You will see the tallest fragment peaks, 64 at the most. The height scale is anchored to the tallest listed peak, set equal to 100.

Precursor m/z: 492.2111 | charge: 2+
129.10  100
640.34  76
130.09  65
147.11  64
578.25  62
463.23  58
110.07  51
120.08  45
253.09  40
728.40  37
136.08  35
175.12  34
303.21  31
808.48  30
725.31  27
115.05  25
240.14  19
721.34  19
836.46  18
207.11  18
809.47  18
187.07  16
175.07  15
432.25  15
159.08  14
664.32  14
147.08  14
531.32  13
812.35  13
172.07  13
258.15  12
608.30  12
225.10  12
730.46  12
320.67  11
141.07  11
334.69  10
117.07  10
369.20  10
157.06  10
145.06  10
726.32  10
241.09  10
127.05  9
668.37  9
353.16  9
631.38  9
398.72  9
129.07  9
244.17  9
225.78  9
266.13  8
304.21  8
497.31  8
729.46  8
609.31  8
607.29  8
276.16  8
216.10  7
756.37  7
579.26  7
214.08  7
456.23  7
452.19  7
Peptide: GGGSFDSSNR
Conf.: 98%
Could also be: -
Mods: none; Formula: C38H58N14O17; Bonds covered: 5 of 9; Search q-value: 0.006; Neutral mass: 982.408 Da; Order taken from the database: S4-F5, S7-N9
Fragment matches: b2 at 115.05; imm F at 120.08; b3 at 172.07; y1 at 175.12; b4-H2O at 241.09; y4 at 463.23; y5 at 578.25; y7 at 812.35
Likely interfering peptide: ADAGHVGVEK, 2+, precursor 491.75. Ions: y1 at 147.11; b2 at 187.07; y2 at 276.16; y4 at 432.25; b5 at 452.19; y5 at 531.32; y6 at 668.37

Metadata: Proteins were proteolysed with trypsin. MS/MS fragmentation: HCD.